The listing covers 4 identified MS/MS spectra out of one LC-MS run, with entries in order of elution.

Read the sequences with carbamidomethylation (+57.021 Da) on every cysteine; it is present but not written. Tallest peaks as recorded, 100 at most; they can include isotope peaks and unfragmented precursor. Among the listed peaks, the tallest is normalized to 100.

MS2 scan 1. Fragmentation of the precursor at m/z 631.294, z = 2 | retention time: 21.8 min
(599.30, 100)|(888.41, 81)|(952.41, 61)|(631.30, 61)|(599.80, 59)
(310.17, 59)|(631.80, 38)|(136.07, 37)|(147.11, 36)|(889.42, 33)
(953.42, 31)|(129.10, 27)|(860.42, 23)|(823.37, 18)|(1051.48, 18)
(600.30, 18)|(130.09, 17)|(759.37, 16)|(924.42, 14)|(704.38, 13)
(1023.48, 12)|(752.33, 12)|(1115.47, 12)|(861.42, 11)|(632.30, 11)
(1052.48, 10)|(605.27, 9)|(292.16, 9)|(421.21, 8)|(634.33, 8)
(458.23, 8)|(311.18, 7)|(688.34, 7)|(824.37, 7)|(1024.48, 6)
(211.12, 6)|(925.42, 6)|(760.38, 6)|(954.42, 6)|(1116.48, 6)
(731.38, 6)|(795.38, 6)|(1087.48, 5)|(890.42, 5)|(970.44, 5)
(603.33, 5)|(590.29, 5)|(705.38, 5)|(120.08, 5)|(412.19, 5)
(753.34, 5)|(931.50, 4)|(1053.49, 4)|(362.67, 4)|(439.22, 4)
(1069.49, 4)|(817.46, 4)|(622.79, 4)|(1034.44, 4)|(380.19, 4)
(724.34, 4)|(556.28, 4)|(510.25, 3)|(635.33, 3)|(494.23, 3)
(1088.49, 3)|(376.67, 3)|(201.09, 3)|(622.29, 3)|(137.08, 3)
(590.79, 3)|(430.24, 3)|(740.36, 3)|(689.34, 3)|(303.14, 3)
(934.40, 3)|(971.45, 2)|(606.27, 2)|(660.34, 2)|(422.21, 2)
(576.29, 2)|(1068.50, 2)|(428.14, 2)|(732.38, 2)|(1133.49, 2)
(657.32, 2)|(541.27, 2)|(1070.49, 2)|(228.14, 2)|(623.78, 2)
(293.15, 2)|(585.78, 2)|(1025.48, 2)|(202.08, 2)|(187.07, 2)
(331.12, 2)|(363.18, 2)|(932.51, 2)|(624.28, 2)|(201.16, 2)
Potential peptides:
* ARTEM(+15.99)FAEYK, near certain
Formula: C55H84N14O18S; Calculated monoisotopic mass: 1260.5809 Da; Matched intensity: 86%; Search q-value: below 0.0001; Residues the ladder does not order: A1-R2, T3-E4
Interpreted peaks:
147.11,y1
310.17,y2
439.22,y3
510.25,y4
657.32,y5
1034.44,y8
228.14,b2
458.23,b4
605.27,b5
303.14,b5^2
752.33,b6
376.67,b6^2
823.37,b7
412.19,b7^2
952.41,b8
1115.47,b9
129.10,y1-18
130.09,y1-17
292.16,y2-18
293.15,y2-17
421.21,y3-18
740.36,y6-64
970.44,y8-64
211.12,b2-17
541.27,b5-64
688.34,b6-64
759.37,b7-64
888.41,b8-64
934.40,b8-18
1051.48,b9-64
430.24,a4
724.34,a6
795.38,a7
924.42,a8
1087.48,a9
599.30,precursor-64^2
622.29,precursor-18^2
631.30,precursor^2
201.09,internal AE
120.08,immonium F
136.07,immonium Y
137.08,immonium Y 13C
311.18,y2 13C
422.21,y3-18 13C
599.80,precursor-64^2 13C
600.30,precursor-64^2 13C2
606.27,b5 13C
622.79,precursor-18^2 13C
631.80,precursor^2 13C
632.30,precursor^2 13C2
689.34,b6-64 13C
753.34,b6 13C
760.38,b7-64 13C
824.37,b7 13C
889.42,b8-64 13C
890.42,b8-64 13C2
925.42,a8 13C
953.42,b8 13C
954.42,b8 13C2
971.45,y8-64 13C
1052.48,b9-64 13C
1053.49,b9-64 13C2
1088.49,a9 13C
1116.48,b9 13C

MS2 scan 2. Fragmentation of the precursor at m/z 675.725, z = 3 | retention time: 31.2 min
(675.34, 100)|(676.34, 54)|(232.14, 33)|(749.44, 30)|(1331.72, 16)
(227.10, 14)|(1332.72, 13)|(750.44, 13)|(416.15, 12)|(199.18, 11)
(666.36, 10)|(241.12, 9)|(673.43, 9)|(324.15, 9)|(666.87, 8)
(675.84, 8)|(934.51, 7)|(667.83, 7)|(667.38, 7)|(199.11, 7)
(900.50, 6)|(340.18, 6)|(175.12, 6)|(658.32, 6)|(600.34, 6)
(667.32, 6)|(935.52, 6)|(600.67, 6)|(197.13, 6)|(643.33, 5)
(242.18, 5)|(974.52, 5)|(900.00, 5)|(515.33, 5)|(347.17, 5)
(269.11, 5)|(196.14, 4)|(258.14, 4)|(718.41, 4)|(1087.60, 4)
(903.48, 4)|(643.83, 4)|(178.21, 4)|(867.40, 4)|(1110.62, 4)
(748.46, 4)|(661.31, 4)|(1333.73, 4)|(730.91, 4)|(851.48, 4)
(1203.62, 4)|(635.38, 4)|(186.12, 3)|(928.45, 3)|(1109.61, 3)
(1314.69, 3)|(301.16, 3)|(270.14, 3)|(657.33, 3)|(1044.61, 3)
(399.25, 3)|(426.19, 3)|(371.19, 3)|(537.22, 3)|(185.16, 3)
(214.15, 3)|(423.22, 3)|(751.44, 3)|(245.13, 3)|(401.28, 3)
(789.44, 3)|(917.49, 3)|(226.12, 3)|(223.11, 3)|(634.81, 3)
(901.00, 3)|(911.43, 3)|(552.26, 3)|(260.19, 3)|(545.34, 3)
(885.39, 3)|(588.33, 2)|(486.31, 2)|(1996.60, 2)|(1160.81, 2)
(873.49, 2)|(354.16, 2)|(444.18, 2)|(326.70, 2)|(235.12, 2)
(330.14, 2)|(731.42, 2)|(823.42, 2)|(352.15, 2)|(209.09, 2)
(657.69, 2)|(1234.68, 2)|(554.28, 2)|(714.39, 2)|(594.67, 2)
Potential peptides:
* LLPEIKPFIADDKRLEK, near certain
Formula: C94H157N23O26; Calculated monoisotopic mass: 2024.1670 Da; Matched intensity: 20%; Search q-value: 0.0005; Residues the ladder does not order: E4-K6, R14-K17
Interpreted peaks:
545.34,y4
673.43,y5
903.48,y7
974.52,y8
1087.60,y9
1234.68,y10
1331.72,y11
666.36,y11^2
851.48,y14^2
900.00,y15^2
600.34,y15^3
258.14,y2-18
1314.69,y11-17
199.18,a2
600.67,y15^3 13C
666.87,y11^2 13C
667.38,y11^2 13C2
900.50,y15^2 13C
901.00,y15^2 13C2
1332.72,y11 13C
1333.73,y11 13C2

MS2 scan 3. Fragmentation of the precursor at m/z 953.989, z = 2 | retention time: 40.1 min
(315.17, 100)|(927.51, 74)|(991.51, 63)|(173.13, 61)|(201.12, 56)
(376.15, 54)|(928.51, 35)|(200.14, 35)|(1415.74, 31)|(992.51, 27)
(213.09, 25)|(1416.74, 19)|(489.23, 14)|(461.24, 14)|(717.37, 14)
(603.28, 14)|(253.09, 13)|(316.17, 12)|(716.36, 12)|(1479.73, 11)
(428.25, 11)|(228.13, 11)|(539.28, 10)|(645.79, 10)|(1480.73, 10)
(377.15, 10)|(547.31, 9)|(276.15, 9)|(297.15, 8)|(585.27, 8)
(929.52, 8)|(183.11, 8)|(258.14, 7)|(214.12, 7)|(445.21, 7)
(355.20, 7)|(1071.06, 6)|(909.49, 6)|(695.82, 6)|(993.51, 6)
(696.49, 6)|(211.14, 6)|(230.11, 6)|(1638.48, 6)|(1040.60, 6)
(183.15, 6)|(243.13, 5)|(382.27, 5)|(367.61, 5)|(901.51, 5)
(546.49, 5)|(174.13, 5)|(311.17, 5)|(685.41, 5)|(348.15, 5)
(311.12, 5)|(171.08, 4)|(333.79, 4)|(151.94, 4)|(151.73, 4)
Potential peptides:
* TVNLPDYIPLSM(+15.99)SAIEK, very likely
Formula: C85H139N19O28S; Calculated monoisotopic mass: 1905.9758 Da; Matched intensity: 83%; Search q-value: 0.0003; Residues the ladder does not order: T1-V2, P5-I8, P9-M12, S13-I15, E16-K17
Interpreted peaks:
276.15,y2
547.31,y5
991.51,y9
1479.73,y13
201.12,b2
315.17,b3
428.25,b4
258.14,y2-18
717.37,y7-64
927.51,y9-64
1040.60,y10-64
1415.74,y13-64
183.11,b2-18
297.15,b3-18
173.13,a2
183.15,internal LP-28
200.14,internal NL-28
211.14,internal LP
213.09,internal PD
214.12,internal VN
228.13,internal NL
243.13,internal IE
348.15,internal LSM(+15.99)
376.15,internal PDY
445.21,internal PLSM(+15.99)
489.23,internal LPDY
603.28,internal PLSM(+15.99)SA
174.13,a2 13C
316.17,b3 13C
377.15,internal PDY 13C
928.51,y9-64 13C
929.52,y9-64 13C2
992.51,y9 13C
993.51,y9 13C2
1416.74,y13-64 13C
1480.73,y13 13C

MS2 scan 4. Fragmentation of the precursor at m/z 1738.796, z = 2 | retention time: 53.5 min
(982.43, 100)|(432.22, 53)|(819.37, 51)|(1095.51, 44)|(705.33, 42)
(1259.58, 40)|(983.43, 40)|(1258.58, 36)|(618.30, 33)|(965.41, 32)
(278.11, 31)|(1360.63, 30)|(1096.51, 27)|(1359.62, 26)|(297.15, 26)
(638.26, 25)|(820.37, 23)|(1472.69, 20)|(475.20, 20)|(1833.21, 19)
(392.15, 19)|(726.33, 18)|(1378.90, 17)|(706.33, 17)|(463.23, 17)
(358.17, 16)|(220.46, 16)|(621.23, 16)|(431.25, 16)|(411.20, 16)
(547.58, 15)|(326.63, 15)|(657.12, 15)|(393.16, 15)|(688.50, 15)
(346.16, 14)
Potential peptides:
* YNNVM(+15.99)PAQNLSDDEIANVLTYIYNSWGNNK, very likely
Formula: C152H226N40O52S; Calculated monoisotopic mass: 3475.5990 Da; Matched intensity: 80%; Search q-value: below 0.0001; Residues the ladder does not order: Y1-N2, V4-M5, P6-V18, G27-K30
Interpreted peaks:
432.22,y4
618.30,y5
705.33,y6
819.37,y7
982.43,y8
1095.51,y9
1258.58,y10
1359.62,y11
1472.69,y12
278.11,b2
392.15,b3
638.26,b5
358.17,y3-17
965.41,y8-17
621.23,b5-17
297.15,internal PAQ
411.20,internal PAQN
475.20,internal NNVM(+15.99)
706.33,y6 13C
820.37,y7 13C
983.43,y8 13C
1096.51,y9 13C
1259.58,y10 13C
1360.63,y11 13C

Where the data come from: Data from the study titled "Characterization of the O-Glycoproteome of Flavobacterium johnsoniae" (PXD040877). Material from Flavobacterium johnsoniae UW101 was analysed. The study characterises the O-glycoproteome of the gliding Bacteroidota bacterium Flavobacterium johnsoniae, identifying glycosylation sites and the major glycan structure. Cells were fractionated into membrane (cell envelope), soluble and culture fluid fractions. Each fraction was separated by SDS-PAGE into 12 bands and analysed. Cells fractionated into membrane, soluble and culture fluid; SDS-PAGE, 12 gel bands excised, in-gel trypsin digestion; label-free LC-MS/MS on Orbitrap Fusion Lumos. Peptides were generated by digestion with trypsin. Which instrument? Orbitrap Fusion Lumos.